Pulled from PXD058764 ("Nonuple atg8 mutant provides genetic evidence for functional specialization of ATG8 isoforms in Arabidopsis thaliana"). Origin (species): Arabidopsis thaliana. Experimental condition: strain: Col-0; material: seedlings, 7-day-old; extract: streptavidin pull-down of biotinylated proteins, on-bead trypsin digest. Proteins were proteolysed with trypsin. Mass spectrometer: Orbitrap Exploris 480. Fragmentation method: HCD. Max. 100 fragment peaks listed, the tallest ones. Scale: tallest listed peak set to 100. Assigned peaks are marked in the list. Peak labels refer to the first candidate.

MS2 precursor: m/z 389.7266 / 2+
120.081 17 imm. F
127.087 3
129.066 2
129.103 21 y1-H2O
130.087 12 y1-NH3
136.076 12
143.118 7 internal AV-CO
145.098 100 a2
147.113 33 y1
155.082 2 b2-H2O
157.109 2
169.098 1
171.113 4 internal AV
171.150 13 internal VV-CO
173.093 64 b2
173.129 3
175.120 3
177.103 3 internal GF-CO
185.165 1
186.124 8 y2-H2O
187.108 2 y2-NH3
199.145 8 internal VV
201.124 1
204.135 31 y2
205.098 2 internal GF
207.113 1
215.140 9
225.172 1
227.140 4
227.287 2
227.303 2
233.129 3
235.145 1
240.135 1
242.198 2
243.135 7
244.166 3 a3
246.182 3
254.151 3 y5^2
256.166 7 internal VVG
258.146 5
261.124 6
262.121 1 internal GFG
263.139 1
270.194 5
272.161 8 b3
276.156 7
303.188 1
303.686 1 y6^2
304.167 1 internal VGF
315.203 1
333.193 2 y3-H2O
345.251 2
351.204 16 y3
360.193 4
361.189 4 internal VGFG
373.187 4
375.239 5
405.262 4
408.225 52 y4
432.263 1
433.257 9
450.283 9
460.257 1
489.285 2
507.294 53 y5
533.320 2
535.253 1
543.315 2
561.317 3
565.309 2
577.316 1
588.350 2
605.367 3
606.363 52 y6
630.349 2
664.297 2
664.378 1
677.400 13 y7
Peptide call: TAVVGFGK
Confidence: 99%
Monoisotopic mass: 777.4385 Da
Precursor error: +0.2 ppm
Share of listed intensity explained: 78%
Bonds covered: 7 of 7
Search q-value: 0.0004
Precursor neutral mass: 777.439 Da